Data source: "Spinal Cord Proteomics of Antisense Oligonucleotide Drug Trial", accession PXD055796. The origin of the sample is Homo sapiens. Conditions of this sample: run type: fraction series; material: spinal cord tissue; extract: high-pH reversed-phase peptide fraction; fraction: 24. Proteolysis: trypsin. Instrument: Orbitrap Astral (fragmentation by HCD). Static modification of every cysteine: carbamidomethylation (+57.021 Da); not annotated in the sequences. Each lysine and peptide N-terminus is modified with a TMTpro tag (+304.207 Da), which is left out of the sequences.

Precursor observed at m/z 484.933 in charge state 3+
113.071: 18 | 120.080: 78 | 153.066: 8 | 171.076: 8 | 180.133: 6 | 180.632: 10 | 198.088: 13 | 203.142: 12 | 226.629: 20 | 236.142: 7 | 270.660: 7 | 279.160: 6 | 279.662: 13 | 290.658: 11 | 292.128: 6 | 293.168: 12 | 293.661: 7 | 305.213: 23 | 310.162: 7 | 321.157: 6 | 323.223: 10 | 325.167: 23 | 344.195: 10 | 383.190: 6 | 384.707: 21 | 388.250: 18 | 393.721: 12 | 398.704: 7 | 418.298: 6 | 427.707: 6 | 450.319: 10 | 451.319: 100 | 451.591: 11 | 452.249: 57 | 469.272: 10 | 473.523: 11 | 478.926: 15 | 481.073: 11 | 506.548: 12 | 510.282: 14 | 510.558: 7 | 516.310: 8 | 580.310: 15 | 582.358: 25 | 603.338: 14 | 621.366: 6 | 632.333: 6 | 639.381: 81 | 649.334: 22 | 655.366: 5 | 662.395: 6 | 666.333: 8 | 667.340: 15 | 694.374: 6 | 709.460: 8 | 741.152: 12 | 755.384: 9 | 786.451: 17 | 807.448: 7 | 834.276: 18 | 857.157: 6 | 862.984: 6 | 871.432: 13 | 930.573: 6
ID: M[+15.9949]QSFGMK (confident)
Monoisotopic mass: 1451.7762 Da; Backbone bonds with an ion: 6 of 6; Protein's organism: Homo sapiens
Peaks accounted for:
m/z 451.319: y1
m/z 582.358: y2
m/z 639.381: y3
m/z 786.451: y4
m/z 452.249: b1
m/z 580.310: b2
m/z 667.340: b3
m/z 871.432: b5
m/z 516.310: b2-CH4SO
m/z 603.338: b3-CH4SO
m/z 649.334: b3-H2O
m/z 478.926: precursor-H2O³⁺
m/z 292.128: int. SFG
m/z 120.080: imm F
m/z 305.213: tag ion